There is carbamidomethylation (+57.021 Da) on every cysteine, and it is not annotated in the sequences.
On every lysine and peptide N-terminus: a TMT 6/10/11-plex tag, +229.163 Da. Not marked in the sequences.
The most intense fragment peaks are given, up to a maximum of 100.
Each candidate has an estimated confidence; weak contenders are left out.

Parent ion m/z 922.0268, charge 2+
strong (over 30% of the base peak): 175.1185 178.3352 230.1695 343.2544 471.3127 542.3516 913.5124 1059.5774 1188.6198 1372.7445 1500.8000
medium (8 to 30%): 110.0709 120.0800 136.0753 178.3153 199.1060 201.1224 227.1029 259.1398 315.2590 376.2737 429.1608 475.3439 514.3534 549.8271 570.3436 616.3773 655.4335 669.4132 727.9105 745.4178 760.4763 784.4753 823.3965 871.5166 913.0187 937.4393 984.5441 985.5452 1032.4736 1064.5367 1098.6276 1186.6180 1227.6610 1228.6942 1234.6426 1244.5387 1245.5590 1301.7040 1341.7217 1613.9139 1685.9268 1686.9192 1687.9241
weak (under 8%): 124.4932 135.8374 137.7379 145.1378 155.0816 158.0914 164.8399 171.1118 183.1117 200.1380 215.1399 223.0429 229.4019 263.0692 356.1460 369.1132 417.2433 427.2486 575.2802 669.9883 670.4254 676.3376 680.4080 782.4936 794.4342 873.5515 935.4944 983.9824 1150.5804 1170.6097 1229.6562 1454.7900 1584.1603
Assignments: 175.12 -> y(1); 616.38 -> y(5); 745.42 -> y(6); 1059.58 -> y(9); 1188.62 -> y(10); 1301.70 -> y(11); 1372.74 -> y(12); 1500.80 -> y(13); 343.25 -> b(1); 471.31 -> b(2); 542.35 -> b(3); 655.43 -> b(4); 784.48 -> b(5); 871.52 -> b(6); 985.55 -> b(7); 1098.63 -> b(8); 1341.72 -> b(10); 1454.79 -> b(11); 158.09 -> y(1)-NH3; 259.14 -> y(2)-NH3; 1170.61 -> y(10)-H2O; 315.26 -> a(1); 514.35 -> a(3); 913.02 -> precursor-H2O²⁺; 913.51 -> precursor-NH3²⁺; 215.14 -> internal-LT; 230.17 -> cleaved tag
Peptide call: IQALESNLENLLTR
Probability correct: 99%
Competing matches: none
Mods: only the fixed ones | Monoisotopic mass: 1842.0414 Da | Neutral mass: 1842.039 Da | Order not shown by the fragments: L12-T13

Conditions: Sample: Homo sapiens. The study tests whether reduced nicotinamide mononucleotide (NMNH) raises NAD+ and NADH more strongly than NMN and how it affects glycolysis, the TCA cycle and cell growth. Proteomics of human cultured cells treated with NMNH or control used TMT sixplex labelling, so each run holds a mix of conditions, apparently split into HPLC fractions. Protein digestion was performed with trypsin. MS/MS on Orbitrap Fusion Lumos, fragmentation by HCD.